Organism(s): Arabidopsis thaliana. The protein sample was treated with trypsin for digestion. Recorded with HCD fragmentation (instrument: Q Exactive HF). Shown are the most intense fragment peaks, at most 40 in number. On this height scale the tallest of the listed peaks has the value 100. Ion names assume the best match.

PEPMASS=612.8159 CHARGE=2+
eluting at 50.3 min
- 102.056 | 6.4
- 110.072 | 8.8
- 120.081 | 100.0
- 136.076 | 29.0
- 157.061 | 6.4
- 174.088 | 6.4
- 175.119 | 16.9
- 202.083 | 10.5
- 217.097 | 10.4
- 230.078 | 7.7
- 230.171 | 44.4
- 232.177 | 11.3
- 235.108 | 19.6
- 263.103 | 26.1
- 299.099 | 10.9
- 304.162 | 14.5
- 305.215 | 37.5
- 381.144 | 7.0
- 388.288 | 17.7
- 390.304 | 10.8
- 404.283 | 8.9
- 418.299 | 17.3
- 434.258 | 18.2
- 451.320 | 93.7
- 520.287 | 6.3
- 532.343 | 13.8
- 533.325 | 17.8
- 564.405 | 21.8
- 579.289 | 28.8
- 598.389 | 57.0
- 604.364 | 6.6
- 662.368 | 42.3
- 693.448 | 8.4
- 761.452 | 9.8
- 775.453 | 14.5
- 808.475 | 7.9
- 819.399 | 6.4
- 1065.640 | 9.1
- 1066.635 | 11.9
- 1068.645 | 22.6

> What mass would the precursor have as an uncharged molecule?
1223.617 Da, i.e. (m/z − 1.00728) × 2.

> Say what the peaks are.
m/z 451.320: y(1)
m/z 598.389: y(2)
m/z 761.452: y(3)
m/z 263.103: b(2)
m/z 235.108: a(2)
m/z 174.088: NS-CO internal
m/z 202.083: NS internal
m/z 230.078: DN internal
m/z 120.081: imm F
m/z 136.076: imm Y
m/z 305.215: whole tag

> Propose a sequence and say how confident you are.
FDNSYFK[TMTpro]
Certainty: probable, 95%

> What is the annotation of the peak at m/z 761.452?
That's y(3) at m/z 761.452, in other words the last 3 residues (YFK), charge 1+.